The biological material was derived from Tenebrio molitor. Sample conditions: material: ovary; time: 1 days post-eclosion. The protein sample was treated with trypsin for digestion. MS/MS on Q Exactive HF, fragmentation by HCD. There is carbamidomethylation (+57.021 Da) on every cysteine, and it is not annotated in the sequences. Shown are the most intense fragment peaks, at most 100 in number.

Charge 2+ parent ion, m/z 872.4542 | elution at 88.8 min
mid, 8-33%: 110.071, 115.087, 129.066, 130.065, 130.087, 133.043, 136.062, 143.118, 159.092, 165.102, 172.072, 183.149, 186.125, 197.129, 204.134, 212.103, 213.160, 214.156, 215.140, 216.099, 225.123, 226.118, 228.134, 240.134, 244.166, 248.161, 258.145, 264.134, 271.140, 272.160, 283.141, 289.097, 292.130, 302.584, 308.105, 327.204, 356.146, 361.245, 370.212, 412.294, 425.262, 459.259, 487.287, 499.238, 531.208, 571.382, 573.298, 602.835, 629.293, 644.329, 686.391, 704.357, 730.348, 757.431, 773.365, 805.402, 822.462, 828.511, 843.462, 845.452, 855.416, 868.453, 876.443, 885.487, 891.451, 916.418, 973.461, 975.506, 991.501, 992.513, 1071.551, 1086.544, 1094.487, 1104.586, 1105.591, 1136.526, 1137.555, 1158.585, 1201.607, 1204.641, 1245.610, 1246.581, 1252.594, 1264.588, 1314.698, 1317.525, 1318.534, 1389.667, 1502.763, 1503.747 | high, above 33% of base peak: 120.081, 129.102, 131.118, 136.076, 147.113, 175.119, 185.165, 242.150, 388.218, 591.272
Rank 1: IQLGSSSWQALNAPSGK
ID confidence: confident
Precursor mass error: -0.7 ppm | Explained intensity: 34% | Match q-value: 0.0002 | Protein: Iron-responsive element-binding protein 1 (GEV33_009660, A0A8J6H713) | Taxon: Tenebrio molitor | Neutral mass: 1742.894 Da | Order not shown by the fragments: I1-Q2, G4-S5, P14-S15
Annotated peaks: 147.113 = y1 | 204.134 = y2 | 388.218 = y4 | 459.259 = y5 | 573.298 = y6 | 686.391 = y7 | 757.431 = y8 | 885.487 = y9 | 1071.551 = y10 | 1158.585 = y11 | 1245.610 = y12 | 1389.667 = y14 | 1502.763 = y15 | 242.150 = b2 | 129.102 = y1-H2O | 130.087 = y1-NH3 | 186.125 = y2-H2O | 370.212 = y4-H2O | 868.453 = y9-NH3 | 225.123 = b2-NH3 | 214.156 = a2 | 240.134 = int LGS-H2O | 258.145 = int LGS | 283.141 = int NAP | 159.092 = imm W